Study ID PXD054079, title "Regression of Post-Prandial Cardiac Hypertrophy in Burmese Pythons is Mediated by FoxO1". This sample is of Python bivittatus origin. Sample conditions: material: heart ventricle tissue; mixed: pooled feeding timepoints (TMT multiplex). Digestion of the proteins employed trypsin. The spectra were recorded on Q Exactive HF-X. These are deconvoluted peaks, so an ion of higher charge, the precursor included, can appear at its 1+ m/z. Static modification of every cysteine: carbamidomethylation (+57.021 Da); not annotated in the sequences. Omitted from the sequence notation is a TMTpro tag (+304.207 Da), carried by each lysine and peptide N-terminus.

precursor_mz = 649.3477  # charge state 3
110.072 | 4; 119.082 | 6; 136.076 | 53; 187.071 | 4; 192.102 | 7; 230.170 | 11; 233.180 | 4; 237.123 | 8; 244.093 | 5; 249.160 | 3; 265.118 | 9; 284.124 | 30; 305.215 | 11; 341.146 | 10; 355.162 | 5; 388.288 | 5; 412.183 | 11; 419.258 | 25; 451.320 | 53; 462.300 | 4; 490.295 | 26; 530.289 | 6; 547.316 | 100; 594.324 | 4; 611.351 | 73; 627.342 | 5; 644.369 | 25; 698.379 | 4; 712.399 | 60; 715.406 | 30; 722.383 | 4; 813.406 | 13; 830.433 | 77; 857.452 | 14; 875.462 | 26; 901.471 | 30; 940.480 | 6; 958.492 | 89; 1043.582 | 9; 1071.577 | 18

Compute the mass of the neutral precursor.
Computed: 1945.021 Da. Method: (m/z − 1.00728) × 3.

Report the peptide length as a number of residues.
It has 13 residues.

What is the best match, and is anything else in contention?
NAGPADAGLYTCK
Confidence in the match: 0.99

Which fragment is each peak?
451.320 (y1); 611.351 (y2); 712.399 (y3); 875.462 (y4); 419.258 (b1); 490.295 (b2); 547.316 (b3); 644.369 (b4); 715.406 (b5); 830.433 (b6); 901.471 (b7); 958.492 (b8); 1071.577 (b9); 594.324 (y2-NH3); 857.452 (y4-H2O); 530.289 (b3-NH3); 627.342 (b4-NH3); 698.379 (b5-NH3); 813.406 (b6-NH3); 940.480 (b8-H2O); 462.300 (a2); 1043.582 (a9); 187.071 (internal AD); 237.123 (internal YT-CO); 244.093 (internal DAG); 265.118 (internal YT); 284.124 (internal PAD); 341.146 (internal GPAD); 355.162 (internal PADA); 412.183 (internal PADAG); 136.076 (imm Y); 305.215 (cleaved tag)

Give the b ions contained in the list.
b1, b2, b3, b4, b5, b6, b7, b8 and b9.

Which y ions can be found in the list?
y1, y2, y3 and y4.